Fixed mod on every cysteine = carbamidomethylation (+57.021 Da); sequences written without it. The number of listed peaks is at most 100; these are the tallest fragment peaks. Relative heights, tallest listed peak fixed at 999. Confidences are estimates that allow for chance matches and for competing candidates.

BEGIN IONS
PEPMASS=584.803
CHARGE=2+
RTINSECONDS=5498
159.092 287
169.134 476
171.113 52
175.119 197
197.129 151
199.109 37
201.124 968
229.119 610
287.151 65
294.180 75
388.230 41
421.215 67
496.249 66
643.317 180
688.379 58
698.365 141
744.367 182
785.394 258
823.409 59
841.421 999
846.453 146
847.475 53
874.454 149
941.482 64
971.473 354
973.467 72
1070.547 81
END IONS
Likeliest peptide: DIVPTFSSFR
Confidence in the match: secure, 99%
Mods: none | Chemical formula: C54H81N13O16 | Monoisotopic mass: 1167.5924 Da | Matched intensity: 69% | Backbone bonds with an ion: 6 of 9 | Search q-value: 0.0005 | Source protein: Uncharacterized protein (THAPSDRAFT_24862, B8CCH2) | Observed mass: 1167.591 Da | Order not shown by the fragments: D1-I2, S7-F9
Identified fragments:
175.119,y1+
496.249,y4+
643.317,y5+
744.367,y6+
841.421,y7+
421.215,y7++
229.119,b2+
823.409,y7-H2O+
201.124,a2+
169.134,int. VP-CO
171.113,int. PT-CO
197.129,int. VP
199.109,int. PT

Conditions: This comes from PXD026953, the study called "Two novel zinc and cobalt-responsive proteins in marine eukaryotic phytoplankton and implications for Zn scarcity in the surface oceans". The study asks how marine diatoms respond at the proteome level to scarce zinc and cobalt, and identifies two Zn/Co responsive proteins (ZCRP-A and ZCRP-B). In this dataset, Thalassiosira pseudonana cultures grown with added zinc (no cobalt) or with a range of added cobalt (no zinc) were analysed by label-free global proteomics. Experimental condition: organism: Thalassiosira pseudonana; strain: CCMP1335; material: whole cells; treatment: cobalt added (no zinc); time: log phase; medium: EDTA-buffered trace metal seawater medium. Digestion of the proteins employed trypsin. Measurements were performed with Q Exactive as the instrument.